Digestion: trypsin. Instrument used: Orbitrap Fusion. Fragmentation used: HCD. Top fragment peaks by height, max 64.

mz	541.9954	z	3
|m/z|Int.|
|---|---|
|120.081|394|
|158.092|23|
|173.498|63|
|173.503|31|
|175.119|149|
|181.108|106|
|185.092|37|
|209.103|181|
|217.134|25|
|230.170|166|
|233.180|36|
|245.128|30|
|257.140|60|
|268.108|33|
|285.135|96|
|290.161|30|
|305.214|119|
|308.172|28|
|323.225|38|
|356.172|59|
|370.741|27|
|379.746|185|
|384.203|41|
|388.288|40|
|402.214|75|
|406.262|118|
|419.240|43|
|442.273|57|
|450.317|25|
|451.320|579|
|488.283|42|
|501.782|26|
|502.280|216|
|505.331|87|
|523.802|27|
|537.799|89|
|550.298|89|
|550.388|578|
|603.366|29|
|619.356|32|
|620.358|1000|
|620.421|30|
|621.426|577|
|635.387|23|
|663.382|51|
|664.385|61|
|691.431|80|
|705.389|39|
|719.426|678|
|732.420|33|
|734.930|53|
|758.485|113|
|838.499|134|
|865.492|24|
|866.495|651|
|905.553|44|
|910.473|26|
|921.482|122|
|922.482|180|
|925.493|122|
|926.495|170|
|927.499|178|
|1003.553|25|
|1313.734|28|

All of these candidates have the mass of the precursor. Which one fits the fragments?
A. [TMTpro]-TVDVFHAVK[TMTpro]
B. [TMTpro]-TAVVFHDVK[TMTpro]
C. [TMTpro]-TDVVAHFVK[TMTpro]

The answer is A, [TMTpro]-TVDVFHAVK[TMTpro]. b and y ions that find a matching peak: 14 for A, 4 for B and 7 for C.

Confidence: 0.99
Fragment ions:
m/z 120.081: imm(F)
m/z 181.108: internal HA-CO
m/z 209.103: internal HA
m/z 257.140: internal FH-CO
m/z 285.135: internal FH
m/z 305.214: intact tag
m/z 308.172: internal HAV
m/z 356.172: internal FHA
m/z 379.746: y4++
m/z 384.203: internal VFH
m/z 406.262: b1
m/z 451.320: y1
m/z 502.280: b6++
m/z 505.331: b2
m/z 537.799: b7++
m/z 550.388: y2
m/z 620.358: b3
m/z 621.426: y3
m/z 691.431: a4
m/z 719.426: b4
m/z 758.485: y4
m/z 838.499: a5
m/z 866.495: b5
m/z 905.553: y5
m/z 1003.553: b6